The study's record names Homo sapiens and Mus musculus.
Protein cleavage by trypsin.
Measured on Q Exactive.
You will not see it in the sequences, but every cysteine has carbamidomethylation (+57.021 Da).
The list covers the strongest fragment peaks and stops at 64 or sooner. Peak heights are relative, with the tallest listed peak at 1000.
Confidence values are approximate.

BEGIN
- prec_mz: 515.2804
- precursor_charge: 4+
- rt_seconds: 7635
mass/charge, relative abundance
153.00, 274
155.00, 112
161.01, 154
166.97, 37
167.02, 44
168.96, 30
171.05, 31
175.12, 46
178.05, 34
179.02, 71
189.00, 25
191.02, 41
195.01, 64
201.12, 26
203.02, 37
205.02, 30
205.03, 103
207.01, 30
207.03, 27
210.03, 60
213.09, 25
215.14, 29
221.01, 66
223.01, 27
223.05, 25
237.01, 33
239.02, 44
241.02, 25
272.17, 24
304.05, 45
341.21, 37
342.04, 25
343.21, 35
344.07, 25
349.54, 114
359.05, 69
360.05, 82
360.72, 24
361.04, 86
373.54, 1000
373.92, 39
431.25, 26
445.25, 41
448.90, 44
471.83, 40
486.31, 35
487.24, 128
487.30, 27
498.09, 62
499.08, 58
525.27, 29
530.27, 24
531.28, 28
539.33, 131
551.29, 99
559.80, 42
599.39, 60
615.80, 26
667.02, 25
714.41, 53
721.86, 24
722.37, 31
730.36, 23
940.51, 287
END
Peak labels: 175.12: y1 +R | 272.17: y2 +P | 486.31: y4 +LT | 599.39: y5 +L | 714.41: y6 +D | 940.51: y8 +PE | 531.28: y13 3+ | 360.72: b6 2+ | 559.80: b9 2+ +WPD | 373.54: b9 3+ | 448.90: b11 3+ +PE | 730.36: b12 2+ +D | 487.24: b12 3+ | 445.25: b7-NH3 2+ | 551.29: b9-NH3 2+ | 721.86: b12-NH3 2+ | 213.09: internal-PD | 215.14: internal-LT
Peptide: RRPGPRWPDPEDLLTPR
ID confidence: 99%
Calculated monoisotopic mass: 2057.0919 Da | Error: +0.3 ppm | Bond coverage: 8 of 16 | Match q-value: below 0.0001 | Protein: Large ribosomal subunit protein mL64 (GADD45GIP1, Q8TAE8)